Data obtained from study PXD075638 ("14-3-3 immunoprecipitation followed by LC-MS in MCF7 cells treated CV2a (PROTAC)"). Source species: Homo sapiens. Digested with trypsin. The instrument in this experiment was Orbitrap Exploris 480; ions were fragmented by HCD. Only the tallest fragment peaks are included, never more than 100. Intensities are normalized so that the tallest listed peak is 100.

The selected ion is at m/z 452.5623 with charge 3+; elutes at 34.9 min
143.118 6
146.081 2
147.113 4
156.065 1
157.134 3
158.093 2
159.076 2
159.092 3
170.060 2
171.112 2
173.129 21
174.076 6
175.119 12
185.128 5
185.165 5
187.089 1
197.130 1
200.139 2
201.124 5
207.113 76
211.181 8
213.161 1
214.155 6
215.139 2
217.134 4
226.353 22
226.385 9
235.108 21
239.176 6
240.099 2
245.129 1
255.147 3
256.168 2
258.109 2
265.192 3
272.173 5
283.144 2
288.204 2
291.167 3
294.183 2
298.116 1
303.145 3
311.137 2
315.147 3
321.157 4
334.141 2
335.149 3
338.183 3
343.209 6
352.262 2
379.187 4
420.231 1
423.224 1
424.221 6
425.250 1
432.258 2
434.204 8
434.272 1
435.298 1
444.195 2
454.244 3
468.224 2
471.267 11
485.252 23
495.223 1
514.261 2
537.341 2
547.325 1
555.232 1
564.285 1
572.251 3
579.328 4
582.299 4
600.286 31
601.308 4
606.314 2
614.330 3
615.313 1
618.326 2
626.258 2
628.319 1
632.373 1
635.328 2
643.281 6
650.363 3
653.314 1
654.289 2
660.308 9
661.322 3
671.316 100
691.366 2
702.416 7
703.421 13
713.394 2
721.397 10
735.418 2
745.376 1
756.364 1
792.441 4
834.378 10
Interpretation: WQEQALEQAPR [strong]
Chemical formula: C59H90N18O19; Calculated mass: 1354.6630 Da; Matched intensity: 11%; From protein: Taperin (TPRN, Q4KMQ1); Protein's organism: Homo sapiens; Order taken from the database: W1-Q2
Fragment annotation:
- y1-NH3, 158.093
- immonium W, 159.092
- y1, 175.119
- y2-NH3, 255.147
- y2, 272.173
- b2-NH3, 298.116
- b2, 315.147
- y3, 343.209
- b3, 444.195
- y4-NH3, 454.244
- y4, 471.267
- b4, 572.251
- y5-H2O, 582.299
- b5-NH3, 626.258
- b5, 643.281
- y6, 713.394
- b6, 756.364